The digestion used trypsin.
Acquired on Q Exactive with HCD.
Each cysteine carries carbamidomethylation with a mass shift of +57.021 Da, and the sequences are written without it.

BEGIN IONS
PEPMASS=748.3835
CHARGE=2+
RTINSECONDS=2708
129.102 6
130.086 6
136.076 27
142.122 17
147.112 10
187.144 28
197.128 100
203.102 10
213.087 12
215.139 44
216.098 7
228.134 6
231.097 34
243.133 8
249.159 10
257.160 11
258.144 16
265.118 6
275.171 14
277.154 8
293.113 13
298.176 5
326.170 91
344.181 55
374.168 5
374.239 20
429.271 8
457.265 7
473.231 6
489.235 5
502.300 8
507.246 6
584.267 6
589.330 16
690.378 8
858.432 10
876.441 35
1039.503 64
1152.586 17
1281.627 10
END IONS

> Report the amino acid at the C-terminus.
Lysine, K.

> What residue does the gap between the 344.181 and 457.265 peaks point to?
The gap is 113.084, which matches leucine or isoleucine (L/I), residue mass 113.084.

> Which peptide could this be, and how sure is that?
ITEIYEGTSQVQK (confidence 0.99)

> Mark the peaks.
129.102 y1-H2O
130.086 y1-NH3
136.076 imm Y
147.112 y1
187.144 a2
197.128 b2-H2O
203.102 int(TE-CO)
213.087 int(TE-H2O)
215.139 b2
216.098 int(SQ)
228.134 int(QV)
231.097 int(TE)
243.133 int(EI)
249.159 int(IY-CO)
257.160 y2-H2O
258.144 y2-NH3
265.118 int(YE-CO)
275.171 y2
277.154 int(IY)
293.113 int(YE)
326.170 b3-H2O
344.181 b3
374.168 int(GTSQ)
374.239 y3
429.271 a4
457.265 b4
502.300 y4
507.246 int(TEIY)
589.330 y5
690.378 y6
858.432 y8-H2O
876.441 y8
1039.503 y9
1152.586 y10
1281.627 y11

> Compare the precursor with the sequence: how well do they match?
We calculate m/z 748.3856, so the error is -2.8 ppm.

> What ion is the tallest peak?
m/z: 197.128 | Ion: b2-H2O | Description: the first 2 residues (IT), charge 1+ after loss of water

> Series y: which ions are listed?
y1, y2, y3, y4, y5, y6, y8, y9, y10 and y11.